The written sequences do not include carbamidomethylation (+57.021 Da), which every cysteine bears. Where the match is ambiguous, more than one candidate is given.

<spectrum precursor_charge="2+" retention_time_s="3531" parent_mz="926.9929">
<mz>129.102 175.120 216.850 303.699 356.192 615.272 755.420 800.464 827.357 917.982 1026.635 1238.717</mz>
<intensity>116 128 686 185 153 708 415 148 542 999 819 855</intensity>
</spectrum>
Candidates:
1. EVDRDPDLLIVSQPTR, 90%
Modified residues: none
Precursor mass error: +1.2 ppm
Share of listed intensity explained: 83%
Bonds covered: 5 of 15
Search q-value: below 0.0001
Source protein: ABC transporter ATP-binding protein (IGS65_002670, A0AAX1K4I4)
Organism: Streptococcus mutans
Precursor neutral mass: 1851.971 Da
Residues whose order the peaks leave open: E1-D3, R4-D5, P6-D7, I10-T15
Peak identities: 175.120 y1, 356.192 y3-NH3, 615.272 b5, 755.420 y13^2, 800.464 y7, 827.357 b7, 917.982 p-H2O^2, 1026.635 y9, 1238.717 y11

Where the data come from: Species sampled: Streptococcus mutans serotype C. The peptides result from digestion with trypsin. Measurements were performed with Q Exactive HF as the instrument.